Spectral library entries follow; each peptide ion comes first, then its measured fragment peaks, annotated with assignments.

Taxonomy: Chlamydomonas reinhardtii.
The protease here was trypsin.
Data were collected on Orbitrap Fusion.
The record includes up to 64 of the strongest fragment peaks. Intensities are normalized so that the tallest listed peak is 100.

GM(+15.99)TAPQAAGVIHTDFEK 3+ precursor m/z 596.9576
110.071, 6 immonium H
115.087, 5
124.039, 17
129.102, 8 y1-H2O
136.076, 32
147.113, 5 y1
152.057, 12
173.486, 5
175.119, 6
185.165, 4
188.038, 11
200.103, 6 internal QA
205.064, 23 b2
219.113, 6
226.119, 29 internal PQ
267.116, 17
288.101, 21 b3-H2O
292.129, 15
295.111, 7
297.156, 19 internal APQ
306.112, 22 b3
331.143, 5
357.067, 5
359.138, 20 b4-H2O
361.198, 30
368.192, 9 internal APQA
377.149, 5 b4
388.681, 5 y6++
471.576, 8
471.911, 10
475.557, 10
504.763, 5
522.935, 10
538.250, 5 y4
569.623, 7
575.621, 5 precursor-CH4SO+++
581.035, 5
590.954, 13 precursor-H2O+++
594.307, 6 y11++
616.986, 5
639.298, 12 y5
649.828, 10 y12-NH3++
655.794, 6
689.344, 9
706.862, 100 y13++
712.832, 32
732.493, 4
742.381, 11 y14++
742.418, 4
748.350, 5 b15-H2O++
773.550, 4
776.356, 15 y6
792.906, 15 y15++
827.354, 11
834.394, 9
889.442, 9 y7
893.439, 6
898.393, 7
1045.531, 15 y9
1064.466, 8
1086.455, 5
1098.561, 5 y10-H2O
1116.567, 12 y10
1187.603, 15 y11
Probability: 99%